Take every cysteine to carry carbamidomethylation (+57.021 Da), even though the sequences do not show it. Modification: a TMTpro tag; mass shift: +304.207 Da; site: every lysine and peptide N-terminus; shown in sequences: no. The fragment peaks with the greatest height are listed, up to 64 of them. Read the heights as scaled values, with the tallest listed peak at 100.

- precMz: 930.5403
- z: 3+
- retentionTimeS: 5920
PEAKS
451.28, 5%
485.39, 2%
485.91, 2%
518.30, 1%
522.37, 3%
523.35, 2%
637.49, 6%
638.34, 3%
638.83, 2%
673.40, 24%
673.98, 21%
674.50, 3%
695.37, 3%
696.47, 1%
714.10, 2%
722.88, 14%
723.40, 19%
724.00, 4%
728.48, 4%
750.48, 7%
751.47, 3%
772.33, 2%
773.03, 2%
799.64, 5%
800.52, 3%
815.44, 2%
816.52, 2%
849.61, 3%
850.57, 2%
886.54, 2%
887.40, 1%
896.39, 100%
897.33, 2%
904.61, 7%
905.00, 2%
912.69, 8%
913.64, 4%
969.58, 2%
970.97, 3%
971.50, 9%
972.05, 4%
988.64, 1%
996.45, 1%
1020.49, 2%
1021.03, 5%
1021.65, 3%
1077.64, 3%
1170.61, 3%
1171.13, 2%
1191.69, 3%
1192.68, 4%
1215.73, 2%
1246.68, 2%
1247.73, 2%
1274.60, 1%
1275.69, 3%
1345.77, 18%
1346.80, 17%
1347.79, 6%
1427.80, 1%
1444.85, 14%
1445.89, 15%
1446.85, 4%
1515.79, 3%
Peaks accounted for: 451.28 -> y1 +K | 522.37 -> y2 +A | 637.49 -> y3 +D | 849.61 -> y5 +VL | 1191.69 -> y8 +DNL | 1444.85 -> y11 +PGV | 723.40 -> y11(2+) | 518.30 -> b3 +VGG | 728.48 -> b5 +PI | 799.64 -> b6 +A | 912.69 -> b7 +I | 969.58 -> b8 +G | 1246.68 -> b10 +YN | 1345.77 -> b11 +V | 673.40 -> b11(2+) | 971.50 -> b17(2+) | 638.34 -> y3+i | 800.52 -> b6+i | 850.57 -> y5+i | 913.64 -> b7+i | 1346.80 -> b11+i | 1445.89 -> y11+i
What it could be:
1. VGGPIAIGYNVPGVDNLVLDAK: secure
Modifications: only the fixed ones
Calculated mass: 2788.5984 Da
Precursor mass error: +0.2 ppm
Share of listed intensity explained: 41%
Cleavages seen: 12 of 21
From protein: Phosphate-binding protein (KY5_3809, A0A291QBG6)
Position in protein: 136-157
Termini: one end was not made by the enzyme
Residues whose order the peaks leave open: V1-G3, P4-I5, Y9-N10, P12-V14, D15-L17, V18-L19

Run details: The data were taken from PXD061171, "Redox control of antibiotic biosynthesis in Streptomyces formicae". Organism: Streptomyces formicae. The sample: material: whole-cell biomass; medium: SFM agar; time: 5 days growth. Protein digestion was performed with trypsin. Precursors were fragmented using CID; instrument: Orbitrap Eclipse. Expect fragment mass errors of up to 0.5 m/z.